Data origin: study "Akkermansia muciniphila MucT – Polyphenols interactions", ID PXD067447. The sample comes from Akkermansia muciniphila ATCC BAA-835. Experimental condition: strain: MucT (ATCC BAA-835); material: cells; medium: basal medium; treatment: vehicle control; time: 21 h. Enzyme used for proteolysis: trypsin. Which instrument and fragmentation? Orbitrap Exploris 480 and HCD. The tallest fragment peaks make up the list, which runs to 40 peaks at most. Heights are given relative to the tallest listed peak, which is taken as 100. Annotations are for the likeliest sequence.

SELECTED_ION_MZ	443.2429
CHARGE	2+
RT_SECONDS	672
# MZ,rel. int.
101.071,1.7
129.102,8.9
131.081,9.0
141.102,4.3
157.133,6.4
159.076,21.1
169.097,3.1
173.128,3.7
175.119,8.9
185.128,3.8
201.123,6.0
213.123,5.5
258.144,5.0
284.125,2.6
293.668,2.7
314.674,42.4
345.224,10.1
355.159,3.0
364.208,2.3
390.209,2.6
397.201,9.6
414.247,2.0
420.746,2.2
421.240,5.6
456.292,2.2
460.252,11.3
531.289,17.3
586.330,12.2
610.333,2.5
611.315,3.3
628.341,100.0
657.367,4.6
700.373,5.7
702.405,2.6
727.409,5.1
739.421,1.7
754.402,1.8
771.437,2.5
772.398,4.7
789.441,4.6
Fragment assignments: y1 +R (175.119) | y3 +AV (345.224) | y4 +D (460.252) | y5 +A (531.289) | y6 +P (628.341) | y6++ (314.674) | y7 +V (727.409) | y7++ (364.208) | b2 +SA (159.076) | b3 +V (258.144) | y6-H2O (610.333) | y6-NH3 (611.315) | a2 (131.081) | int. PA-CO (141.102) | int. PA (169.097) | int. PAD (284.125) | int. PADA (355.159)
Potential peptides: {"SAVPADAVR": "very strong, 99%"}
Theoretical neutral mass: 884.4716 Da; Precursor mass error: -0.4 ppm; Protein: Gamma-glutamyl phosphate reductase (proA, B2UNZ6); Location: 171-179; Precursor neutral mass: 884.471 Da